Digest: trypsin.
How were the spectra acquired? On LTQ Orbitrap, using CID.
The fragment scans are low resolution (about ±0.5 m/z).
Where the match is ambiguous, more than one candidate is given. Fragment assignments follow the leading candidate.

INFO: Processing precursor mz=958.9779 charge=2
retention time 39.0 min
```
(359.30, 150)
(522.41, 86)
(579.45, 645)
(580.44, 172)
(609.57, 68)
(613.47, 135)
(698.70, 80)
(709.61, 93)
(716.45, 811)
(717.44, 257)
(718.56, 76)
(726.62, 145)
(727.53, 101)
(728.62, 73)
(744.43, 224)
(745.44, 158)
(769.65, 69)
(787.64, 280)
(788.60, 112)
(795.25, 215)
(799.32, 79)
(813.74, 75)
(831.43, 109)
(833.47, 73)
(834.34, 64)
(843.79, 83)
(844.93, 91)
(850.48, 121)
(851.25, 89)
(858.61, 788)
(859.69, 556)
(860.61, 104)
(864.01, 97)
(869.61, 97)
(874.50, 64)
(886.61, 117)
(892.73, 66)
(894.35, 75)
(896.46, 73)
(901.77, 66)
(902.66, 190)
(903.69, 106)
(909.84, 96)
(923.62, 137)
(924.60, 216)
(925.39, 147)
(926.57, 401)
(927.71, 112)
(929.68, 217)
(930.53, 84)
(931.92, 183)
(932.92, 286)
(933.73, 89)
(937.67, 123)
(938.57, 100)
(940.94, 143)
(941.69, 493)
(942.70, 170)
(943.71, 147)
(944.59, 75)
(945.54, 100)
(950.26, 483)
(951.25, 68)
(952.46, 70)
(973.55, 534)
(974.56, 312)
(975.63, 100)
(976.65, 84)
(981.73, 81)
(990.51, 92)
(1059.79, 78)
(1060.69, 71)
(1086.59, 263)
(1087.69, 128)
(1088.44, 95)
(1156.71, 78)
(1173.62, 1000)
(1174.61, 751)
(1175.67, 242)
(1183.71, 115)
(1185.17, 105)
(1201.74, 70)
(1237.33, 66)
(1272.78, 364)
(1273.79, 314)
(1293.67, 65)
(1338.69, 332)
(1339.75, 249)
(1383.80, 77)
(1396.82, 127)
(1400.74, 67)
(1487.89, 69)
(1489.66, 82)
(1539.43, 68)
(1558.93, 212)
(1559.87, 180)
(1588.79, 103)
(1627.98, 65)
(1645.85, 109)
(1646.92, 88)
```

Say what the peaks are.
{"y3": 359.30, "y4": 522.41, "y5": 579.45, "y6": 716.45, "y7": 787.64, "y8": 858.61, "y9": 973.55, "y10": 1086.59, "y11": 1173.62, "y12": 1272.78, "y13": 1400.74, "y14": 1487.89, "y15": 1588.79, "y15²⁺": 795.25, "y17²⁺": 902.66, "b7": 744.43, "b8": 831.43, "b10": 1059.79, "b12": 1201.74, "b13": 1338.69, "b15": 1558.93, "b16": 1645.85, "y7-H2O": 769.65, "y11-NH3": 1156.71, "y13-NH3": 1383.80, "b7-H2O": 726.62, "b9-H2O": 926.57, "b12-H2O": 1183.71, "b16-H2O": 1627.98, "prec-H2O²⁺": 950.26, "y5 iso1": 580.44, "y6 iso1": 717.44, "y7 iso1": 788.60, "y8 iso1": 859.69, "b9-H2O iso1": 927.71, "y9 iso1": 974.56, "y10 iso1": 1087.69, "y11 iso1": 1174.61, "y12 iso1": 1273.79, "b13 iso1": 1339.75, "b15 iso1": 1559.87, "b16 iso1": 1646.92}

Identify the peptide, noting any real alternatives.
{"ISQTSQVSIDAAHGYSPR": "99%"}

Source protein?
Ryanodine receptor 2 (Ryr2, E9Q401), residues 2806 to 2823.